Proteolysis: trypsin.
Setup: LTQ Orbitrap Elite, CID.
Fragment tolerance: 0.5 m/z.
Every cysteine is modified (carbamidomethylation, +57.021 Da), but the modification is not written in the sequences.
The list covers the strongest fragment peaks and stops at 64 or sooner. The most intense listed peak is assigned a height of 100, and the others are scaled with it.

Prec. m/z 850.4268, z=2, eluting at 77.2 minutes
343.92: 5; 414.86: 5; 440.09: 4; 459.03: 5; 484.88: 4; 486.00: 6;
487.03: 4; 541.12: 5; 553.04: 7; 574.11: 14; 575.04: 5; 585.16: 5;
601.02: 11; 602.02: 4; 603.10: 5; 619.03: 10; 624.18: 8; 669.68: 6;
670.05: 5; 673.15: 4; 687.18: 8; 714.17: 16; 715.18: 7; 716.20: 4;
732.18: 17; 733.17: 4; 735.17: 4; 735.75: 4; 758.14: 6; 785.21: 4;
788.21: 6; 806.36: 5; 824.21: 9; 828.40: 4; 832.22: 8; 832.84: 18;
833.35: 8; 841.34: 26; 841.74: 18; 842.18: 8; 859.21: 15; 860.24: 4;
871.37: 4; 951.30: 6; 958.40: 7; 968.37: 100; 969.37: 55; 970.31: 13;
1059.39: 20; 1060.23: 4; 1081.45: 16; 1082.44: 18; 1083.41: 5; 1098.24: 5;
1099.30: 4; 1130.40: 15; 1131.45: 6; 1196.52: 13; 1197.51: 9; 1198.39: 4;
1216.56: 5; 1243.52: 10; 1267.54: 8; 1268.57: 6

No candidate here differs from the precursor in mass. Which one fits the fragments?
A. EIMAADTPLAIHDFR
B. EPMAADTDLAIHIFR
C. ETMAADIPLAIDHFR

C, ETMAADIPLAIDHFR.

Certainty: very strong, 99%
Ions assigned: 343.92 [b3-H2O], 459.03 [y3], 486.00 [b5-H2O], 574.11 [y4], 575.04 [y4+i], 601.02 [b6-H2O], 619.03 [b6], 669.68 [y12^2], 687.18 [y5], 714.17 [b7-H2O], 715.18 [b7-H2O+i], 732.18 [b7], 733.17 [b7+i], 758.14 [y6], 841.34 [precursor-H2O^2], 871.37 [y7], 951.30 [y8-NH3], 968.37 [y8], 969.37 [y8+i], 1081.45 [y9], 1196.52 [y10], 1197.51 [y10+i], 1267.54 [y11], 1268.57 [y11+i]